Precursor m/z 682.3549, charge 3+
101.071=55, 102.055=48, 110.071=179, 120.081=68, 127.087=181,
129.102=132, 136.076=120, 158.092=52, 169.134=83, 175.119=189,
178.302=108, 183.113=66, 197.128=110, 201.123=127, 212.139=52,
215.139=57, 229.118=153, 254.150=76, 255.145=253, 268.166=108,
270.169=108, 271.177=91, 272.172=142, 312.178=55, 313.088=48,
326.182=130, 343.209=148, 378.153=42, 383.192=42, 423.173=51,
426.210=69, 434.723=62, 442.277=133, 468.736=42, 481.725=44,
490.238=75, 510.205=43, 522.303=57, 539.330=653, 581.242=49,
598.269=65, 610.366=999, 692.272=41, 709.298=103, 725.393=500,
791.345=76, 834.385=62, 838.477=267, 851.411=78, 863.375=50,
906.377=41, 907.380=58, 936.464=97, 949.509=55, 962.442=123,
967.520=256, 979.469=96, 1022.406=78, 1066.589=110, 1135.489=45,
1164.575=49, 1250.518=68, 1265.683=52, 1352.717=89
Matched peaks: [(101.071, "immonium Q"), (102.055, "immonium E"), (110.071, "immonium H"), (127.087, "b2-H2O^2+"), (158.092, "y1-NH3"), (169.134, "int. PV-CO"), (175.119, "y1"), (197.128, "int. PV"), (201.123, "int. VE-CO"), (229.118, "int. VE"), (254.150, "b2-NH3"), (255.145, "y2-NH3"), (268.166, "int. APV"), (270.169, "y5^2+"), (271.177, "b2"), (272.172, "y2"), (326.182, "y3-NH3"), (343.209, "y3"), (383.192, "int. DAPV"), (423.173, "int. NNGH"), (426.210, "b8^2+"), (442.277, "y4"), (481.725, "b9-NH3^2+"), (490.238, "b9^2+"), (522.303, "y5-NH3"), (539.330, "y5"), (610.366, "y6"), (725.393, "y7"), (834.385, "b8-NH3"), (838.477, "y8"), (851.411, "b8"), (949.509, "y9-H2O"), (962.442, "b9-NH3"), (967.520, "y9"), (979.469, "b9"), (1066.589, "y10"), (1265.683, "y12"), (1352.717, "y13")]
Top hit: VK(+43.01)NNGHSAQVEIDAPVAPR
Match probability: 0.85
PTMs: carbamylation on K2
Chemical formula: C86H141N29O29
Monoisotopic mass: 2044.0450 Da
Matched intensity: 78%
Cleavages seen: 14 of 18
Residues whose order the peaks leave open: V1-K2, N3-H6

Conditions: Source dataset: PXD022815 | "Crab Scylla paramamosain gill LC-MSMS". This sample is of Scylla paramamosain origin. Protease for the digest: trypsin. The instrument in this experiment was Orbitrap Fusion Lumos; ions were fragmented by HCD.